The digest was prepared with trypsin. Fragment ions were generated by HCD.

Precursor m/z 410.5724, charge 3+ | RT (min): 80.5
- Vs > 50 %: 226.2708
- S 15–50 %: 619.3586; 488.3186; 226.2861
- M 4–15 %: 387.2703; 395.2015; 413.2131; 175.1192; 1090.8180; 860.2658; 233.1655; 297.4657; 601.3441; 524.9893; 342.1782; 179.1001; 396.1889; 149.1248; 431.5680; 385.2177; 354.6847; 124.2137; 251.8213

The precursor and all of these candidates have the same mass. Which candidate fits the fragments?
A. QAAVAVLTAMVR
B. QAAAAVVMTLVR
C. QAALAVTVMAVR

The answer is B. Matched b and y fragment ions: 1 for A, 6 for B and 1 for C.

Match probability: 99%
Explained peaks: {"175.1192": "y(1)+", "387.2703": "y(3)+", "488.3186": "y(4)+", "619.3586": "y(5)+", "342.1782": "b(4)+", "413.2131": "b(5)+", "601.3441": "y(5)-H2O+", "395.2015": "b(5)-H2O+", "396.1889": "b(5)-NH3+", "385.2177": "a(5)+"}